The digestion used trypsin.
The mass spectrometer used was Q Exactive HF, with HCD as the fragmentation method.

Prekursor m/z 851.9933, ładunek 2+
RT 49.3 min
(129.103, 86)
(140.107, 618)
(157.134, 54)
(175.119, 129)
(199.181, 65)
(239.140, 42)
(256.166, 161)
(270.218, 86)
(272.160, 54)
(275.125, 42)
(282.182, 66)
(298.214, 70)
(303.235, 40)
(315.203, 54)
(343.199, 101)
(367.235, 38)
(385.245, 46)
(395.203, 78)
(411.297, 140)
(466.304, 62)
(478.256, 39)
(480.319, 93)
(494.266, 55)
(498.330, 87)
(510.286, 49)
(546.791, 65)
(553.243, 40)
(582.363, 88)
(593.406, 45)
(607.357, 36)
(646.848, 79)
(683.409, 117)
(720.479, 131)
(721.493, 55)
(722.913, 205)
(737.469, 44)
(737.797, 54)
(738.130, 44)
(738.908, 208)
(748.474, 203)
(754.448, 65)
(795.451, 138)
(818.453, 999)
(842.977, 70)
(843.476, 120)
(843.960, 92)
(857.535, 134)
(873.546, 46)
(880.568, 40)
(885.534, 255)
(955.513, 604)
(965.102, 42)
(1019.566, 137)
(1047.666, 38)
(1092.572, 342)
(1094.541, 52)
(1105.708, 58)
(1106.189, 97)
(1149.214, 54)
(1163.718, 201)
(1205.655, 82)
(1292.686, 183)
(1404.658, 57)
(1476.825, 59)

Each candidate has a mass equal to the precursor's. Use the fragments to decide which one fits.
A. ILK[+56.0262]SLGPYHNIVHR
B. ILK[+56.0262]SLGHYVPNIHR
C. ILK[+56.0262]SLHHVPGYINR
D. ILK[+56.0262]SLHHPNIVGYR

It's D: ILK[+56.0262]SLHHPNIVGYR. A count of matched b and y ions gives 11 for A, 11 for B, 16 for C and 18 for D.

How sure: probable
Peaks accounted for:
y1	175.119
a2	199.181
internal-LK[+56.0262]-CO	270.218
internal-K[+56.0262]S	272.160
internal-HH	275.125
internal-LK[+56.0262]	298.214
internal-LK[+56.0262]S-H2O	367.235
internal-LK[+56.0262]S	385.245
y3	395.203
b3	411.297
y8²⁺	478.256
b4-H2O	480.319
b4	498.330
y9²⁺	546.791
b5-H2O	593.406
y5	607.357
y11²⁺	646.848
b12²⁺	683.409
a6	720.479
y12²⁺	738.908
b6	748.474
y13²⁺	795.451
y7	818.453
parent-NH3²⁺	843.476
a7	857.535
b7	885.534
y8	955.513
y9	1092.572
y10	1205.655
y11	1292.686